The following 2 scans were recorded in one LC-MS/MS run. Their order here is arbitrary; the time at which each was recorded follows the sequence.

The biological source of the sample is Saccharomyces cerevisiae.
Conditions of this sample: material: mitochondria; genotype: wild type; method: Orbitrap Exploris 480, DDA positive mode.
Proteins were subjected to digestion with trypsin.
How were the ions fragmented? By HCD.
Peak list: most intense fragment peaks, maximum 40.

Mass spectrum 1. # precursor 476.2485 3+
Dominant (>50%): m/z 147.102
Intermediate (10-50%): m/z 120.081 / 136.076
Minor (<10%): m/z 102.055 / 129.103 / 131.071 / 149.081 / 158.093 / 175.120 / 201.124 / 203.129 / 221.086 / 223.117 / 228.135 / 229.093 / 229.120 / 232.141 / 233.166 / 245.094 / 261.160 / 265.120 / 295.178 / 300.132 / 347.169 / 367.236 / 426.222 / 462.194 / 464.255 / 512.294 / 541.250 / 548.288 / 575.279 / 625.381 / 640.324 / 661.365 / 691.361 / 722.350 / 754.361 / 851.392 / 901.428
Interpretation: INNALFNVDGGHR
Certainty: confident, 99%
Fragment assignments: 175.12 y1; 426.22 y4; 541.25 y5; 640.32 y6; 754.36 y7; 901.43 y8; 228.14 b2; 158.09 y1-NH3; 300.13 int(NNA); 120.08 imm. F
RT (min): 33.9

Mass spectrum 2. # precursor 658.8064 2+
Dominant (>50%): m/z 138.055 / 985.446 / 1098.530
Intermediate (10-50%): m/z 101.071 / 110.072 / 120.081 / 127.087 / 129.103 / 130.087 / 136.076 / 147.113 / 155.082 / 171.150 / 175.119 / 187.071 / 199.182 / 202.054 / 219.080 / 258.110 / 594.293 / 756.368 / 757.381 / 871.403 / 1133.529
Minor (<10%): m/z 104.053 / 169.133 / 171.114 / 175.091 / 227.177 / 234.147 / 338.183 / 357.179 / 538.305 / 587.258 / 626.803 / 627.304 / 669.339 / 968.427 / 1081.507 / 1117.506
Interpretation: AM[Oxidation]LNN[Deamidated]SMSLYR
Certainty: confident, 98%
Fragment assignments: 175.12 y1; 338.18 y2; 538.31 y4; 669.34 y5; 756.37 y6; 871.40 y7; 985.45 y8; 1098.53 y9; 219.08 b2; 968.43 y8-NH3; 1081.51 y9-NH3; 155.08 b2-CH4SO; 626.80 parent-CH4SO^2+; 104.05 imm. M; 136.08 imm. Y; 627.30 parent-CH4SO^2+ isotope
RT (min): 37.5